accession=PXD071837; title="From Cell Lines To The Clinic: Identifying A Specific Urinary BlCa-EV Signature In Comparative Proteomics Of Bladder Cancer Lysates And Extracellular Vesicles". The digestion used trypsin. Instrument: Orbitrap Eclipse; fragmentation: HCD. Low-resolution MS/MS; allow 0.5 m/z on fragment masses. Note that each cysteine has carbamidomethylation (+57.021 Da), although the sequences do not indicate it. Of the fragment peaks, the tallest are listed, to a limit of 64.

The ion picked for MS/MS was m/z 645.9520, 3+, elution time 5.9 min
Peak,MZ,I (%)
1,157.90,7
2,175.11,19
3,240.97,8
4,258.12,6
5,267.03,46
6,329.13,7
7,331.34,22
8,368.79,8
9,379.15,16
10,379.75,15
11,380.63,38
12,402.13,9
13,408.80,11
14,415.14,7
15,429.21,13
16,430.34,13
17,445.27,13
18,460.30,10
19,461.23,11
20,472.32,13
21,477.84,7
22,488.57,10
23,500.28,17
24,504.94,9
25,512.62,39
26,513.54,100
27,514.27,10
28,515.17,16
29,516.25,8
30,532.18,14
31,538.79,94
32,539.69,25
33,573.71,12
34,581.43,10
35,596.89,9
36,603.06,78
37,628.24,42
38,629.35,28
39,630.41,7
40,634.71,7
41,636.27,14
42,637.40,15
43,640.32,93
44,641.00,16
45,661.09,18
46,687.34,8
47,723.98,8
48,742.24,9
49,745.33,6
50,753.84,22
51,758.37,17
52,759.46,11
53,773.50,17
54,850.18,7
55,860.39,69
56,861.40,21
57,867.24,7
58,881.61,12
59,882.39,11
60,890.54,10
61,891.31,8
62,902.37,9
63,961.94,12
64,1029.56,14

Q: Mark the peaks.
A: 175.11: y1, 532.18: y5, 267.03: y5 2+, 488.57: y9 2+, 538.79: y10 2+, 661.09: y12 2+, 753.84: y14 2+, 603.06: y17 3+, 745.33: b7, 860.39: b8, 573.71: b11 2+, 881.61: b17 2+, 514.27: y5-H2O, 472.32: b9-H2O 2+, 331.34: y2 or y6 2+, 640.32: precursor-H2O 3+, 861.40: b8 isotope

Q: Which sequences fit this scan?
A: EGSRGEEDTGQEEGGSRR (confidence 0.99)

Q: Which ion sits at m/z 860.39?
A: The signal at m/z 860.39 is annotated b8: the first 8 residues (EGSRGEED), charge 1+.

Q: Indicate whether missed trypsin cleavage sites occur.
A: 2, on the C-terminal side of R4 and R17.